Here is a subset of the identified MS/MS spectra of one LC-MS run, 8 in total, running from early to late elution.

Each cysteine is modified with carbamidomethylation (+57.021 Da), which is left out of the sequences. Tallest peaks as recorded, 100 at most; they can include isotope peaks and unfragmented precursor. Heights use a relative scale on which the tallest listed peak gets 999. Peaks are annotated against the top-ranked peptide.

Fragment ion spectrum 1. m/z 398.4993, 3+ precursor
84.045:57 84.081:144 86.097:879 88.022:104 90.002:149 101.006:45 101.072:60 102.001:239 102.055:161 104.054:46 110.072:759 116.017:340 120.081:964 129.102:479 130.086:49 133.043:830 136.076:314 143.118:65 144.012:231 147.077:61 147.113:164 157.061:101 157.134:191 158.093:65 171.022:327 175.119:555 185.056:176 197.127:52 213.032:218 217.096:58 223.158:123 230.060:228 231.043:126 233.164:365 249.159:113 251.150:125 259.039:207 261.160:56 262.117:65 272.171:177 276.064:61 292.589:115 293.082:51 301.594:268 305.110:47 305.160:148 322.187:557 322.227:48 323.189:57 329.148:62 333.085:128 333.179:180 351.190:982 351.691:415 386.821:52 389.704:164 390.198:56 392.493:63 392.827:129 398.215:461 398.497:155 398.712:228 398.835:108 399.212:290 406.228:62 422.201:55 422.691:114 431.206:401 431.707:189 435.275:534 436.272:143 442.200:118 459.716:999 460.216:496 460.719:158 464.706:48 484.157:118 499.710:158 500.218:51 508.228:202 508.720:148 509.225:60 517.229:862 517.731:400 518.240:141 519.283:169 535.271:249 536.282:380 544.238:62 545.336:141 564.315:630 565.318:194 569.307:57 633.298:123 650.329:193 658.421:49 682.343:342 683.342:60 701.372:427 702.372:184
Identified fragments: 84.045 = immonium E-H2O, 86.097 = immonium L/I, 102.055 = immonium E, 110.072 = immonium H, 120.081 = immonium F, 133.043 = a1, 158.093 = y1-NH3, 175.119 = y1, 233.164 = int IF-CO, 261.160 = int IF, 276.064 = b2, 305.160 = y2-NH3, 322.187 = y2, 323.189 = y2 isotope, 333.085 = b3, 351.190 = y5 2+, 351.691 = y5 2+ isotope, 392.493 = prec-H2O 3+, 392.827 = prec-NH3 3+, 398.497 = prec 3+, 398.835 = prec 3+ isotope, 422.201 = y6-H2O 2+, 422.691 = y6-NH3 2+, 431.206 = y6 2+, 431.707 = y6 2+ isotope, 435.275 = y3, 459.716 = y7 2+, 460.216 = y7 2+ isotope, 460.719 = y7 2+ 2nd isotope, 508.228 = y8-H2O 2+, 508.720 = y8-NH3 2+, 509.225 = y8-NH3 2+ isotope, 517.229 = y8 2+, 517.731 = y8 2+ isotope, 564.315 = y4, 565.318 = y4 isotope, 701.372 = y5, 702.372 = y5 isotope
Ranked matches:
#1 CDGCHEIFR | 0.99
Precursor error: +0.6 ppm

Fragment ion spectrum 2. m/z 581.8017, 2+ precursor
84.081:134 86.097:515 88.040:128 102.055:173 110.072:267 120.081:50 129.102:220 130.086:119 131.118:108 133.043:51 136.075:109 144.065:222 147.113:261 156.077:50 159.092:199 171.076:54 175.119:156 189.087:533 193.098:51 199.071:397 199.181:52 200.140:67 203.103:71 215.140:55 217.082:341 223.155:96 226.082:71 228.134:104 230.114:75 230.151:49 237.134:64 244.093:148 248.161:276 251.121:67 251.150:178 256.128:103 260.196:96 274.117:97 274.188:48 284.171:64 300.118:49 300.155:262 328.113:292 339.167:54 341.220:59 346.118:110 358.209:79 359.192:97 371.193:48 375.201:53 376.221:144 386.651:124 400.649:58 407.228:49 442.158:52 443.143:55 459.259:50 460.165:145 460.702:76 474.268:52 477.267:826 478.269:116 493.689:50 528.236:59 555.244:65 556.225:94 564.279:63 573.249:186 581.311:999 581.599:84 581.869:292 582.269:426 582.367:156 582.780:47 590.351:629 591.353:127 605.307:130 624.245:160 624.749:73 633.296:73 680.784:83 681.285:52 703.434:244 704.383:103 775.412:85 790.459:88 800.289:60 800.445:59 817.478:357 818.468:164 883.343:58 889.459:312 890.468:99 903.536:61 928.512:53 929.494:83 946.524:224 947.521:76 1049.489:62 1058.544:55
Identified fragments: 84.081 = immonium K-NH3, 86.097 = immonium L/I, 88.040 = a1, 102.055 = immonium E, 129.102 = y1-H2O, 130.086 = y1-NH3, 147.113 = y1, 189.087 = a2, 199.071 = b2-H2O, 200.140 = int NL-CO, 215.140 = int IT, 217.082 = b2, 226.082 = int EN-H2O, 228.134 = int NL, 230.114 = int TQ, 230.151 = y2-H2O, 244.093 = int EN, 248.161 = y2, 328.113 = b3-H2O, 341.220 = int NLI, 358.209 = y3-H2O, 359.192 = y3-NH3, 376.221 = y3, 442.158 = b4-H2O, 443.143 = b4-NH3, 459.259 = y4-H2O, 460.165 = b4, 477.267 = y4, 478.269 = y4 isotope, 555.244 = b5-H2O, 556.225 = b5-NH3, 573.249 = b5, 590.351 = y5, 591.353 = y5 isotope, 703.434 = y6, 800.445 = y7-NH3, 817.478 = y7, 928.512 = y8-H2O, 929.494 = y8-NH3, 946.524 = y8, 947.521 = y8 isotope
Ranked matches:
#1 DTENLITQTK | 0.99
Precursor error: +1.0 ppm
Apparently also in the isolation window: ICNAVMVAER, charge 2, m/z 581.79; its peaks: 175.119 = y1, 375.201 = y3, 474.268 = y4, 605.307 = y5, 775.412 = y7, 889.459 = y8, 1049.489 = y9

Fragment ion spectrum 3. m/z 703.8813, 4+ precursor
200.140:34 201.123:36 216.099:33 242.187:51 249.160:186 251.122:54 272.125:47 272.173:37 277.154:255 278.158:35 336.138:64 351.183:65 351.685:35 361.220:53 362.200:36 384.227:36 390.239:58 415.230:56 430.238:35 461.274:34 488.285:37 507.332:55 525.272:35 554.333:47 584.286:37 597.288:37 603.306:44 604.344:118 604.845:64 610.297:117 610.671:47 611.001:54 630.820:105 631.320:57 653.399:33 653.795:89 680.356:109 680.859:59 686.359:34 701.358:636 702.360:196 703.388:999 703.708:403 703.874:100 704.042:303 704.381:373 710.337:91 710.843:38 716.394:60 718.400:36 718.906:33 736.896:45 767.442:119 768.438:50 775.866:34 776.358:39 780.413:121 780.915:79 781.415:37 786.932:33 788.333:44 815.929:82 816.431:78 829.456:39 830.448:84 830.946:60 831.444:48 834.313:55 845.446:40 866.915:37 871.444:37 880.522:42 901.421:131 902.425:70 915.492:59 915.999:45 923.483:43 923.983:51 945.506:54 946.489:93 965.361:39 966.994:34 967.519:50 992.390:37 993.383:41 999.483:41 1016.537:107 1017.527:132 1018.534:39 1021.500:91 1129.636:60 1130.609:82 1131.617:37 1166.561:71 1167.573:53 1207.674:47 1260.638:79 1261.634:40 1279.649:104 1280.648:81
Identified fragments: 200.140 = b2, 216.099 = int GAS, 362.200 = y4, 384.227 = b8 2+, 525.272 = y5, 554.333 = b6, 630.820 = y12 2+, 631.320 = y12 2+ isotope, 653.399 = b7, 680.356 = y13 2+, 680.859 = y13 2+ isotope, 718.400 = b15-H2O 2+, 718.906 = b15-H2O 2+ isotope, 736.896 = y14 2+, 767.442 = b8, 780.413 = y15 2+, 780.915 = y15 2+ isotope, 781.415 = y15 2+ 2nd isotope, 815.929 = y16 2+, 816.431 = y16 2+ isotope, 871.444 = y17-NH3 2+, 880.522 = b9, 923.483 = y18 2+, 923.983 = y18 2+ isotope, 966.994 = y19 2+, 967.519 = b20-NH3 2+, 1260.638 = y12, 1261.634 = y12 isotope
Ranked matches:
#1 KAPGSIVNISSQASLVGLNNHTVYGASK | 0.99
Precursor error: +2.9 ppm

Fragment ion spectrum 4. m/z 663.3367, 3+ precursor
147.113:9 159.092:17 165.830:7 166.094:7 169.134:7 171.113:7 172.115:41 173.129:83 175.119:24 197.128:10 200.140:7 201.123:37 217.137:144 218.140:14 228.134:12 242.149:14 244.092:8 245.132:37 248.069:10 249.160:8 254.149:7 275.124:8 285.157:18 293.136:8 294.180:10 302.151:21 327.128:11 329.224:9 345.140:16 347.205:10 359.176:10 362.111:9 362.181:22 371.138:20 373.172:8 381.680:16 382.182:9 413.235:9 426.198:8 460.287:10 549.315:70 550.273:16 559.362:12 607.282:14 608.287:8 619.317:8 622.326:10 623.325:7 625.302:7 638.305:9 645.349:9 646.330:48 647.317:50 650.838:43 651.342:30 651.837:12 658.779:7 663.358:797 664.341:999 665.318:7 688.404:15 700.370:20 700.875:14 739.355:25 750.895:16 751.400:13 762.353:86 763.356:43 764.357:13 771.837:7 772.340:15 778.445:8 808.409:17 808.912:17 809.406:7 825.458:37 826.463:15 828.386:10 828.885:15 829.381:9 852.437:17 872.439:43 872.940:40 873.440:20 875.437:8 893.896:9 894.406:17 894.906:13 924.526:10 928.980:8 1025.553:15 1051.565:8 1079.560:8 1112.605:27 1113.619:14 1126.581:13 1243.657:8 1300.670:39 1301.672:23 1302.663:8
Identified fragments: 175.119 = y1, 217.137 = a2, 218.140 = a2 isotope, 242.149 = int LGA, 244.092 = int GAD, 245.132 = b2, 302.151 = b3, 345.140 = int GADT, 347.205 = y3, 373.172 = int DTVG, 413.235 = y7 2+, 460.287 = y4, 622.326 = y11 2+, 650.838 = y12 2+, 651.342 = y12 2+ isotope, 688.404 = y6, 700.370 = y13 2+, 700.875 = y13 2+ isotope, 750.895 = y14 2+, 751.400 = y14 2+ isotope, 808.409 = y15 2+, 808.912 = y15 2+ isotope, 825.458 = y7, 826.463 = y7 isotope, 872.439 = y17 2+, 872.940 = y17 2+ isotope, 873.440 = y17 2+ 2nd isotope, 924.526 = y8, 928.980 = y18 2+, 1112.605 = y10, 1243.657 = y11, 1300.670 = y12, 1301.672 = y12 isotope
Ranked matches:
#1 MLGADTVGMSTVHEVITAR | 0.99
Precursor error: +0.8 ppm

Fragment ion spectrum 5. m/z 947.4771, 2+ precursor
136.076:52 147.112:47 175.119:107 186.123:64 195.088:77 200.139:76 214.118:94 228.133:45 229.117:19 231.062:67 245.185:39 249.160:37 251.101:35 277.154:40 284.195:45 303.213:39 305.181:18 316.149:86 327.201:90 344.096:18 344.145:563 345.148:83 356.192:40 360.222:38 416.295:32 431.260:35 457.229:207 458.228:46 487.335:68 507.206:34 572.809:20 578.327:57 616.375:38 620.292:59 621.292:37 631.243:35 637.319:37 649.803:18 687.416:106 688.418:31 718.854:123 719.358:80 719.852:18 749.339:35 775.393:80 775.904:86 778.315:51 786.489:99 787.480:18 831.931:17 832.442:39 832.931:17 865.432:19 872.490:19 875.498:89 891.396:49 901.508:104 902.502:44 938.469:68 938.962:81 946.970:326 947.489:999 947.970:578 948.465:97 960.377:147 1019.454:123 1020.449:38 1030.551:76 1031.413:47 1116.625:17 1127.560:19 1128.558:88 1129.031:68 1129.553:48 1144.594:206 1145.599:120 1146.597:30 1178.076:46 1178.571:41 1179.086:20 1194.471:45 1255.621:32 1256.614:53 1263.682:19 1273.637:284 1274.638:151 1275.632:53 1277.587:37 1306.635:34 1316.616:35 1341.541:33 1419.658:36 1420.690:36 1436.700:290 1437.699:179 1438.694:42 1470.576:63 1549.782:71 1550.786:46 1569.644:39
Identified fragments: 136.076 = immonium Y, 147.112 = y1, 195.088 = b2, 360.222 = y3, 431.260 = y4, 578.327 = y5, 631.243 = b6, 649.803 = b12-H2O 2+, 778.315 = b7, 875.498 = y8, 891.396 = b8, 938.469 = prec-H2O 2+, 938.962 = prec-H2O 2+ isotope, 1019.454 = b9, 1020.449 = b9 isotope, 1116.625 = y10, 1316.616 = b12
Ranked matches:
#1 HGSEGYFLQPTVFANVK | 0.99
Precursor error: -1.3 ppm
Apparently also in the isolation window: DDILYENEDVAEALKR, charge 2, m/z 946.97; its peaks: 175.119 = y1, 231.062 = b2, 303.213 = y2, 344.145 = b3, 416.295 = y3, 457.229 = b4, 487.335 = y4, 616.375 = y5, 620.292 = b5, 687.416 = y6, 901.508 = y8, 1030.551 = y9, 1144.594 = y10, 1273.637 = y11, 1436.700 = y12, 1549.782 = y13

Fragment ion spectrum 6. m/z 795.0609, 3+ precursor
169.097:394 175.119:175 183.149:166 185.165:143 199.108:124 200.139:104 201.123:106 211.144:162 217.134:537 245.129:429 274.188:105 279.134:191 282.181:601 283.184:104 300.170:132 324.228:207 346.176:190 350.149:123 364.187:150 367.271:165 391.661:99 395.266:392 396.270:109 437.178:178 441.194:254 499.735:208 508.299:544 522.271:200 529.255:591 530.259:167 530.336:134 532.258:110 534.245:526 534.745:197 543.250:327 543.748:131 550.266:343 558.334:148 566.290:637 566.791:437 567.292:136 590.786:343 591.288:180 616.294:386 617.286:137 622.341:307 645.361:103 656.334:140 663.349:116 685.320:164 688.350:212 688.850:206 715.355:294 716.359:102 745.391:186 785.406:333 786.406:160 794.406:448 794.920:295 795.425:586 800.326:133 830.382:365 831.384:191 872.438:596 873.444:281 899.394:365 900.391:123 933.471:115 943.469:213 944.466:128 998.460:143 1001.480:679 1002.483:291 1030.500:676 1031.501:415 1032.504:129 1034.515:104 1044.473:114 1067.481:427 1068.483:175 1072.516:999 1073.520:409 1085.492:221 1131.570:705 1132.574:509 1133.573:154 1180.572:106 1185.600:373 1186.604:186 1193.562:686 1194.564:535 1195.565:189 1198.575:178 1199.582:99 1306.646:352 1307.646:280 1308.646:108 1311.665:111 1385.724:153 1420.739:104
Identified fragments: 175.119 = y1, 199.108 = b2, 274.188 = y2, 508.299 = y4, 622.341 = y5, 785.406 = y6, 786.406 = y6 isotope, 800.326 = b7, 872.438 = y7, 873.444 = y7 isotope, 899.394 = b8, 900.391 = b8 isotope, 998.460 = b9, 1001.480 = y8, 1002.483 = y8 isotope, 1067.481 = b10-H2O, 1068.483 = b10-H2O isotope, 1072.516 = y9, 1073.520 = y9 isotope, 1085.492 = b10, 1180.572 = b11-H2O, 1185.600 = y10, 1186.604 = y10 isotope, 1198.575 = b11, 1199.582 = b11 isotope, 1311.665 = b12, 1385.724 = y12
Ranked matches:
#1 TPEQCPSVVSLLAESYNPHVR | 0.95
Precursor error: -1.2 ppm
Apparently also in the isolation window: LVPFPTSTPIQEMK, charge 2, m/z 794.42; its peaks: 745.391 = y6, 933.471 = y8, 1034.515 = y9, 1131.570 = y10

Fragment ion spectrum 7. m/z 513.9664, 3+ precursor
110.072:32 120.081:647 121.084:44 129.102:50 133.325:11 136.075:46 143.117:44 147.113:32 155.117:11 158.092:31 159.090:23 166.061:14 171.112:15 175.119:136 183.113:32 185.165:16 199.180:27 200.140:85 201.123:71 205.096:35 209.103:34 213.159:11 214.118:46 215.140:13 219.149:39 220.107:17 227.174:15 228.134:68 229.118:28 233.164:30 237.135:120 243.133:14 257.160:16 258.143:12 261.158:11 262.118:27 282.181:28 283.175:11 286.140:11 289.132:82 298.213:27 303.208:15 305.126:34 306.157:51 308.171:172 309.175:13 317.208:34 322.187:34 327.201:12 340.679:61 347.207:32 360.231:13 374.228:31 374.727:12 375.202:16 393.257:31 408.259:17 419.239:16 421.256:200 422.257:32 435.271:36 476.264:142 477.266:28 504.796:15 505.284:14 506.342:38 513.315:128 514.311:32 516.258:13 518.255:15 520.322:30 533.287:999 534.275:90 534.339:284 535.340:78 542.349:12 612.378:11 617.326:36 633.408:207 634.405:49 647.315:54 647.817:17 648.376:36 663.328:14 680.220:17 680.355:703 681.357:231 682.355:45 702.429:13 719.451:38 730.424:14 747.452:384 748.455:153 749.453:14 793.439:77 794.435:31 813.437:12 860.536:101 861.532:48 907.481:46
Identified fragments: 110.072 = immonium H, 120.081 = immonium F, 121.084 = immonium F isotope, 143.117 = int GI-CO, 158.092 = y1-NH3, 171.112 = int GI, 175.119 = y1, 185.165 = int LV-CO, 199.180 = int IL-CO, 200.140 = int NI-CO, 205.096 = int FG, 209.103 = int HA, 213.159 = int LV, 214.118 = int VN, 227.174 = int IL, 228.134 = int NI, 233.164 = int IF-CO, 237.135 = b2, 261.158 = int IF, 262.118 = int FGG, 289.132 = y2-NH3, 298.213 = int AIL, 306.157 = y2, 308.171 = b3, 309.175 = b3 isotope, 317.208 = b6 2+, 322.187 = int HAI, 327.201 = int LVN, 340.679 = y6 2+, 374.228 = b7 2+, 374.727 = b7 2+ isotope, 375.202 = int NIF, 419.239 = y3, 421.256 = b4, 422.257 = b4 isotope, 435.271 = int HAIL, 476.264 = y4, 477.266 = y4 isotope, 506.342 = a5, 516.258 = y5-NH3, 533.287 = y5, 534.339 = b5, 535.340 = b5 isotope, 633.408 = b6, 663.328 = y6-NH3, 680.355 = y6, 681.357 = y6 isotope, 682.355 = y6 2nd isotope, 730.424 = b7-NH3, 747.452 = b7, 748.455 = b7 isotope, 749.453 = b7 2nd isotope, 793.439 = y7, 860.536 = b8, 861.532 = b8 isotope, 907.481 = y8
Ranked matches:
#1 VHAILVNIFGGIMR | 0.99
Precursor error: +1.2 ppm

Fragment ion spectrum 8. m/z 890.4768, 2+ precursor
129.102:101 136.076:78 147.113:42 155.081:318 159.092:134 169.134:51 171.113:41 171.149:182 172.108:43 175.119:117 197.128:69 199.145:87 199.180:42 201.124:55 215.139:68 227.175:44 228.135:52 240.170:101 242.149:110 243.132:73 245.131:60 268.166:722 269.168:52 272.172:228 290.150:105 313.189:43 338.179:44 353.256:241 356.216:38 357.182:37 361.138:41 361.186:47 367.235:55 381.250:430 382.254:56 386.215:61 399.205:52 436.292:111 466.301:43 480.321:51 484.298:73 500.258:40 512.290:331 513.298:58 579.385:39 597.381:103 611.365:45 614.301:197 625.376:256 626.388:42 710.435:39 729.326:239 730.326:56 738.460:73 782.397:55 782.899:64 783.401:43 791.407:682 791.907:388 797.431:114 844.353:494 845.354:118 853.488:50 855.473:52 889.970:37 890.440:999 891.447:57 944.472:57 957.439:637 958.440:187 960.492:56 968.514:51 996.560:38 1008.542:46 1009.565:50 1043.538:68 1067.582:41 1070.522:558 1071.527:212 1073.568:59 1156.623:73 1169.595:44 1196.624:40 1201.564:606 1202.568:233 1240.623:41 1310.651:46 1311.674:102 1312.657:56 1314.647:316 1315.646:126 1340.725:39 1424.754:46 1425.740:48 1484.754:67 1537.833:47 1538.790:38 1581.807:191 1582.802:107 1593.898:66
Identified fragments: 155.081 = int PG, 169.134 = int VP-CO, 171.113 = int GL, 171.149 = a2, 175.119 = y1, 197.128 = int VP, 199.145 = b2, 199.180 = int LL-CO, 227.175 = int LL, 245.131 = int LM, 268.166 = int PGL, 269.168 = int PGL isotope, 272.172 = y2, 367.235 = int VPGL, 381.250 = int PGLL, 382.254 = int PGLL isotope, 386.215 = y3, 466.301 = b5, 500.258 = y4, 512.290 = int PGLLM, 513.298 = int PGLLM isotope, 579.385 = b6, 614.301 = y5, 625.376 = int PGLLML, 729.326 = y6, 730.326 = y6 isotope, 782.397 = y14-H2O 2+, 782.899 = y14-NH3 2+, 783.401 = y14-NH3 2+ isotope, 791.407 = y14 2+, 791.907 = y14 2+ isotope, 844.353 = y7, 845.354 = y7 isotope, 957.439 = y8, 958.440 = y8 isotope, 1070.522 = y9, 1071.527 = y9 isotope, 1201.564 = y10, 1202.568 = y10 isotope, 1314.647 = y11, 1315.646 = y11 isotope, 1484.754 = y13, 1581.807 = y14, 1582.802 = y14 isotope
Ranked matches:
#1 VVPGLLMLLDDNNNPR | 0.99
Precursor error: +2.3 ppm
Apparently also in the isolation window: YELHAVQALSEAWVLYPNNPLSR, charge 3, m/z 890.79; its peaks: 797.431 = y7, 960.492 = y8, 1073.568 = y9, 1312.657 = b12

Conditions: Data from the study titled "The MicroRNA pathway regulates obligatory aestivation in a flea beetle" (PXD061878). The sample comes from Psylliodes chrysocephalus. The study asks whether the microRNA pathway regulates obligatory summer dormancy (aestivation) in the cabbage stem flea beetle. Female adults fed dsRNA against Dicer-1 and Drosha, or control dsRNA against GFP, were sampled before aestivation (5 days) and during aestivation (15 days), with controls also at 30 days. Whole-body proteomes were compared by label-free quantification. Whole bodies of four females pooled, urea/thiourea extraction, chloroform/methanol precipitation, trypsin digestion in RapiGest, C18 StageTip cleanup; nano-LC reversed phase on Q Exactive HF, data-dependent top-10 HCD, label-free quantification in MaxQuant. The digestion used trypsin. The fragmentation method was HCD.